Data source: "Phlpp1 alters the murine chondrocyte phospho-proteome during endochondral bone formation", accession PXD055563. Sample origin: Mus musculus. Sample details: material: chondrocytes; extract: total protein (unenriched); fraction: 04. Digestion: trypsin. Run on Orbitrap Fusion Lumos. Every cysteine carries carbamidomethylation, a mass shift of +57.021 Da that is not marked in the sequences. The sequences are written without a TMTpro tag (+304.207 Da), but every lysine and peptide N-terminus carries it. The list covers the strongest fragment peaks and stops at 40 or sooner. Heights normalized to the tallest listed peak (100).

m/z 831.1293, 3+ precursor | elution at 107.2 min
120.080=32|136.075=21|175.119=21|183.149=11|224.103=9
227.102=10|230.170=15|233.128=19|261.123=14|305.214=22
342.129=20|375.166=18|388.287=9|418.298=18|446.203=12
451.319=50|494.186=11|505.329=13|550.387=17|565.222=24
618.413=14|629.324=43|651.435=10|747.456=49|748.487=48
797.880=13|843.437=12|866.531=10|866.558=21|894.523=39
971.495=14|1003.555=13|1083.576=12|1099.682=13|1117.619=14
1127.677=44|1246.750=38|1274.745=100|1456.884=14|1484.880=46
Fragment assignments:
y1 +K: 451.319
y2 +V: 550.387
y3 +T: 651.435
y4 +P: 748.487
b1 +L: 418.298
b2 +S: 505.329
b3 +L: 618.413
b4 +E: 747.456
b5 +F: 894.523
b8-H2O: 1117.619
a5: 866.531
int(PYN): 375.166
int(PYNA): 446.203
Imm-F: 120.080
Imm-Y: 136.075
whole tag: 305.214
Best candidate: LSLEFPSGYPYNAPTVK
Chance of being right: 99%
Competing matches: none
PTMs: only the fixed ones
Monoisotopic mass: 2490.3656 Da
Bond coverage: 9 of 16
Species: Mus musculus
Measured neutral mass: 2490.366 Da